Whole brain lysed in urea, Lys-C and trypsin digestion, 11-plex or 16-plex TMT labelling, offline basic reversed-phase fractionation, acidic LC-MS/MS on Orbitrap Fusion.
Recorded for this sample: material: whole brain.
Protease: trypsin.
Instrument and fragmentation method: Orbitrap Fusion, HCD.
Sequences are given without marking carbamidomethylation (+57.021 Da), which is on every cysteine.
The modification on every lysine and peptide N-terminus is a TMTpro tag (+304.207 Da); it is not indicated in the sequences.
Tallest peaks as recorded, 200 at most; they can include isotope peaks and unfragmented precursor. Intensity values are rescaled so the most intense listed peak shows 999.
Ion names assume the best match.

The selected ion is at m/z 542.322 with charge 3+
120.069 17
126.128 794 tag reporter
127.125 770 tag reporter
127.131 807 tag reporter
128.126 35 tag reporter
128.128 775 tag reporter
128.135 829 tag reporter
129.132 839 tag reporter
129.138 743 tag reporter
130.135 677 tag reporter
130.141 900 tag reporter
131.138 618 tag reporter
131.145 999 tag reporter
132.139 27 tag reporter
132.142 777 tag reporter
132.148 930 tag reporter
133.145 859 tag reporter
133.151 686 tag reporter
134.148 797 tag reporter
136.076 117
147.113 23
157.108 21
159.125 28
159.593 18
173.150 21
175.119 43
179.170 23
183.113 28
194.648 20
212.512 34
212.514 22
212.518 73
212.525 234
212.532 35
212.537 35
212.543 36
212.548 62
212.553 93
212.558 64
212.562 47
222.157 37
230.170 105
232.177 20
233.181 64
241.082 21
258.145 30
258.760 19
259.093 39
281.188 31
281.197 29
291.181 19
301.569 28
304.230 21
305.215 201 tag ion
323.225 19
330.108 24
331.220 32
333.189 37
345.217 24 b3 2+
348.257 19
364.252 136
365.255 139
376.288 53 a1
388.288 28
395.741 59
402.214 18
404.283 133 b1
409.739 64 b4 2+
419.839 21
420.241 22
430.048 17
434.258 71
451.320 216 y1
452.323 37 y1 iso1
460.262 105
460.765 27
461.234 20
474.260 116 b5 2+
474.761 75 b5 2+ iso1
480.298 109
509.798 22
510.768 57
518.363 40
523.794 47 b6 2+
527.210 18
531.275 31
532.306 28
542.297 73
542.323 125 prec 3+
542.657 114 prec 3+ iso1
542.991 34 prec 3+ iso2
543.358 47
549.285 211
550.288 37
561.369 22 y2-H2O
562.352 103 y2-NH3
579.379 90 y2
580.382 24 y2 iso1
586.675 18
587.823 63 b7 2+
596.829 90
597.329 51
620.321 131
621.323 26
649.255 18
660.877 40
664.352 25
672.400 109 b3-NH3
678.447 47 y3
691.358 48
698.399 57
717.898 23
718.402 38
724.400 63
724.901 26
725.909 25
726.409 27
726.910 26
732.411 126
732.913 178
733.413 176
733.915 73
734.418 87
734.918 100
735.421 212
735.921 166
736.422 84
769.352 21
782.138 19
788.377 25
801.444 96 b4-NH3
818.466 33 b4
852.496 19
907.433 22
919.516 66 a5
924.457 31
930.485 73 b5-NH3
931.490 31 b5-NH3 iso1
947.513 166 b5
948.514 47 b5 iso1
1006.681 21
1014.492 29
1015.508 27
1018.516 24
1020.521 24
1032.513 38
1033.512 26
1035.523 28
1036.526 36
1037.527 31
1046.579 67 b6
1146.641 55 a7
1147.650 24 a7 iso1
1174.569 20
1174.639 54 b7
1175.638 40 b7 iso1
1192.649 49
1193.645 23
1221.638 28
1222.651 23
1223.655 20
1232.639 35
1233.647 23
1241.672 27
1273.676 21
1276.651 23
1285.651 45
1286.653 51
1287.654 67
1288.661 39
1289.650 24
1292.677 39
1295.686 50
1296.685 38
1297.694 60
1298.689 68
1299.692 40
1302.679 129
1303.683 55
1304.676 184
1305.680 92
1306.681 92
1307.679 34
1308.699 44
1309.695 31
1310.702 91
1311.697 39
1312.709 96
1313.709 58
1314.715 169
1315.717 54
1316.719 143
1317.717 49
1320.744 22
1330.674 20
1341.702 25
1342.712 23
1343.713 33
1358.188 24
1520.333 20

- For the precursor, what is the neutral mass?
  1623.944 Da, i.e. (m/z − 1.00728) × 3.

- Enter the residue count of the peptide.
  The peptide is 8 residues long.

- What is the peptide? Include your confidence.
  VREEEVQK (98%)

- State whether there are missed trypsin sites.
  Cleavage did not occur after R2; the total is 1.

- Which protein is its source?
  Golgin B1 (Golgb1, G3V6A8), residues 2606 to 2613.